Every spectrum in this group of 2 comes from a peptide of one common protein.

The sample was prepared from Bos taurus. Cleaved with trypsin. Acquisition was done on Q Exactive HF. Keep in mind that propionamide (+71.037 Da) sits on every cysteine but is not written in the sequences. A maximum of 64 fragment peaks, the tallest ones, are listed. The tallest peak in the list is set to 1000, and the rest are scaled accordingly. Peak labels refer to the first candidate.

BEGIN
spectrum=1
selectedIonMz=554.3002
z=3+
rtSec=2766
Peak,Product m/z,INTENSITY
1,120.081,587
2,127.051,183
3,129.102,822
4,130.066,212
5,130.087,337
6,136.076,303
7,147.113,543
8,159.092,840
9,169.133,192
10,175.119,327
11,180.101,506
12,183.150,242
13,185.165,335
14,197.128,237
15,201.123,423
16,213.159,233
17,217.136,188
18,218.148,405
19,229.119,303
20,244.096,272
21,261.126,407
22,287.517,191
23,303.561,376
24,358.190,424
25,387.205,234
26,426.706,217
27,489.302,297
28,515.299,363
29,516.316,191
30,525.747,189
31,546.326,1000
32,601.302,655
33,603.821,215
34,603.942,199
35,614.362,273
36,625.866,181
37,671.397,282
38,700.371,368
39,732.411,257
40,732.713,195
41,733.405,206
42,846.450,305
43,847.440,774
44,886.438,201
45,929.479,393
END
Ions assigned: 147.113 is y1, 218.148 is y2, 489.302 is y5, 546.326 is y6, 732.411 is y7, 846.450 is y8, 515.299 is b4, 614.362 is b5, 671.397 is b6, 929.479 is b9, 129.102 is y1-H2O, 130.087 is y1-NH3, 201.123 is y2-NH3, 358.190 is y7-NH3^2, 886.438 is y9-NH3, 387.205 is internal VCI, 159.092 is imm. W
Putative IDs:
#1 KVCIVGSGNWGSAIAK (firm, 99%)

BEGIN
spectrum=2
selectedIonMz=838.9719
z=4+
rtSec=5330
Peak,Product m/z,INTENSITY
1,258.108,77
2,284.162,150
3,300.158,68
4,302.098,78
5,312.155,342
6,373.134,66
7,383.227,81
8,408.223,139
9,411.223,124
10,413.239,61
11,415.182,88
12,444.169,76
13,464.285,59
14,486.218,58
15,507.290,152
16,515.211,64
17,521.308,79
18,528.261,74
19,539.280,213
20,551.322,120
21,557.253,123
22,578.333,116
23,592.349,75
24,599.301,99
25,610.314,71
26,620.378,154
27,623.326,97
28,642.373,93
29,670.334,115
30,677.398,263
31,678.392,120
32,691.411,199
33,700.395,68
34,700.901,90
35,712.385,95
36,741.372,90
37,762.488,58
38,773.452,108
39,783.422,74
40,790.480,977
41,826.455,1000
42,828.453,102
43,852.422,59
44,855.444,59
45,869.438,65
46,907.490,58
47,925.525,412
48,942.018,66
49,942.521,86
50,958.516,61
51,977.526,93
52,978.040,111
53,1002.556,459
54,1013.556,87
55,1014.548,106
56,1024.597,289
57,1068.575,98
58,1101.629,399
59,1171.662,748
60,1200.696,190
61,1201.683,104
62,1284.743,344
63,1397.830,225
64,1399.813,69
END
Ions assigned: 464.285 is y4, 592.349 is y5, 826.455 is y7, 925.525 is y8, 1024.597 is y9, 1171.662 is y10, 1284.743 is y11, 1397.830 is y12, 942.018 is y17^2, 521.308 is b5, 620.378 is b6, 691.411 is b7, 790.480 is b8, 1002.556 is b10, 1101.629 is b11, 1200.696 is b12, 712.385 is y6-NH3, 1068.575 is y20-NH3^2, 773.452 is b8-NH3, 762.488 is a8, 258.108 is internal AAD, 300.158 is internal ADI, 302.098 is internal DAD, 312.155 is internal VPD, 373.134 is internal ADAD, 408.223 is internal PPNV, 411.223 is internal VPDV, 413.239 is internal ADIL, 415.182 is internal DADI, 507.290 is internal PPNVV, 539.280 is internal PDVVQ, 623.326 is internal PHQFI, 942.521 is y17^2 iso1
Putative IDs:
#1 LPPNVVAVPDVVQAAADADILIFVVPHQFIGK (firm, 98%)

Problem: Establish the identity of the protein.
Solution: Glycerol-3-phosphate dehydrogenase [NAD(+)], cytoplasmic (GPD1, Q5EA88).

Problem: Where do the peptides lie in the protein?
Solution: KVCIVGSGNWGSAIAK (5-20), LPPNVVAVPDVVQAAADADILIFVVPHQFIGK (69-100).

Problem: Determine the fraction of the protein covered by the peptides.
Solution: Out of 349 residues, 48; that is 14%.